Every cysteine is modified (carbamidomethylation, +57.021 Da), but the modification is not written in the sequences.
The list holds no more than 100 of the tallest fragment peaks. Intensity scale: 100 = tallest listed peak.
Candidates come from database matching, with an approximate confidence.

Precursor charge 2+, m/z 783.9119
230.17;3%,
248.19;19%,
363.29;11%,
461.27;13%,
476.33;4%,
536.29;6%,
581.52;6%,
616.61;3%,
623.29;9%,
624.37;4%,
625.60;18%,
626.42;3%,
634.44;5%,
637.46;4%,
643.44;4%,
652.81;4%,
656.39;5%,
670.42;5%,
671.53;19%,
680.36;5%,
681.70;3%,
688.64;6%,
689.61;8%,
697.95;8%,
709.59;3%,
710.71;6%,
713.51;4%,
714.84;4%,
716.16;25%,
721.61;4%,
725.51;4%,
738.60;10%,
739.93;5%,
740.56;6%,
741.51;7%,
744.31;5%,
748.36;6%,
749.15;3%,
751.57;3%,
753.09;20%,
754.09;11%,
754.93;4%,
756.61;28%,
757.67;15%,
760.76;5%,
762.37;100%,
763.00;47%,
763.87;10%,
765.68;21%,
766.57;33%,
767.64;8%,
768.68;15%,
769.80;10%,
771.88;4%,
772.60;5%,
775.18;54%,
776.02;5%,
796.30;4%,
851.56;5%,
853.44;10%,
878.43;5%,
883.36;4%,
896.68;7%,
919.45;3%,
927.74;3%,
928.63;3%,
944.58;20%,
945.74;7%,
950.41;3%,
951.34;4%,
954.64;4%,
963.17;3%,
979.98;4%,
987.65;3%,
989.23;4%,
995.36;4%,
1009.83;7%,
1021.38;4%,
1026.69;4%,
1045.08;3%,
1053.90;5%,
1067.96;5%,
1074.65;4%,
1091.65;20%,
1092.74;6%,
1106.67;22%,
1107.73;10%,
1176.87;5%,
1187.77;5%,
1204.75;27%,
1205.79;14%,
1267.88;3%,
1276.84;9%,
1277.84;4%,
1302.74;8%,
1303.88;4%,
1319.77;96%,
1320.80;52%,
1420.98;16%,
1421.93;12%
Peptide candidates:
#1 [+43.0058]-FNRPIICFIDTK - 85%
#2 anything else - 15%
Modifications: carbamylation on the N-terminus
Mass error: +4.3 ppm
Intensity explained: 43%
Bonds covered: 6 of 11
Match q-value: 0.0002
Protein match: Acetyl-coenzyme A carboxylase carboxyl transferase subunit alpha (accA, O34847)
Residues whose order the peaks leave open: F1-R3, P4-I5, I6-C7, T11-K12
Peak annotations:
- y(2), 248.19
- y(3), 363.29
- b(3), 461.27
- y(4), 476.33
- y(5), 623.29
- y(5) 13C, 624.37
- a(5), 643.44
- b(5), 671.53
- b(6)-H2O, 766.57
- b(6)-H2O 13C, 767.64
- prec-H2O++, 775.18
- y(7), 896.68
- b(7), 944.58
- b(7) 13C, 945.74
- b(8)-NH3, 1074.65
- b(8), 1091.65
- b(8) 13C, 1092.74
- y(9), 1106.67
- y(9) 13C, 1107.73
- b(9)-NH3, 1187.77
- b(9), 1204.75
- b(9) 13C, 1205.79
- b(10)-NH3, 1302.74
- b(10)-NH3 13C, 1303.88
- b(10), 1319.77
- b(10) 13C, 1320.80

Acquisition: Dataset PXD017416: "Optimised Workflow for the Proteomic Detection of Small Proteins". Organism(s): Bacillus subtilis subsp. subtilis str. 168. Experimental condition: strain: 168 trp+; material: cells; extract: Lys-C digest; method: LTQ Orbitrap Elite, CID. Fragmented using CID. Fragment masses are of low resolution, good to about 0.5 m/z.